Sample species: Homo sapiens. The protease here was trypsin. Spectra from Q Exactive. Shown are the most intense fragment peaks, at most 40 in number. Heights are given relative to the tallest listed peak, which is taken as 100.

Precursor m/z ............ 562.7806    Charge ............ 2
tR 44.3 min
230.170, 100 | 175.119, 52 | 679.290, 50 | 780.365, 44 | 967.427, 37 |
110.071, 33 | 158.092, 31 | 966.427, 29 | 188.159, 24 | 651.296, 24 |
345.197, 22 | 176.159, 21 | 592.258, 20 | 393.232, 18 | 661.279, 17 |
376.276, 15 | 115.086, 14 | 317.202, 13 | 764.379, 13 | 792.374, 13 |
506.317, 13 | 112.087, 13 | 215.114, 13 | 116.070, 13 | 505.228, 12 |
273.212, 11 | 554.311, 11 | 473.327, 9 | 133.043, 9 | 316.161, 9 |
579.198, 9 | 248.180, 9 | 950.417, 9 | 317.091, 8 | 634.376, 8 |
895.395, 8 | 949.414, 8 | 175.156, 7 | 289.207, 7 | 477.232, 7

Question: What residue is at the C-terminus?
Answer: Arginine, symbol R.

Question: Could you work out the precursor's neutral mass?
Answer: Taking the proton mass 1.00728 off the m/z and then multiplying by 2 gives 1123.547 Da.

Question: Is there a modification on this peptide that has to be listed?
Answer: Yes, as follows: a TMT 6/10/11-plex tag on the N-terminus and carbamidomethylation on C2.

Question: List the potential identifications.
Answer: (+229.16)-DC(+57.02)SSLTGR
Probability correct: 0.99
Other possibilities: none close

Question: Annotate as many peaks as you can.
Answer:
- 112.087: immonium R-NH3
- 133.043: immonium C(cam)
- 158.092: y1-NH3
- 175.119: y1
- 215.114: y2-NH3
- 230.170: whole tag
- 316.161: y3-NH3
- 317.202: a1
- 345.197: b1
- 477.232: a2
- 505.228: b2
- 592.258: b3
- 651.296: a4
- 661.279: b4-H2O
- 679.290: b4
- 764.379: a5
- 780.365: y7
- 792.374: b5

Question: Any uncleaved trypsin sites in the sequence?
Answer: Zero missed sites.

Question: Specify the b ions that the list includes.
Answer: b1, b2, b3, b4 and b5.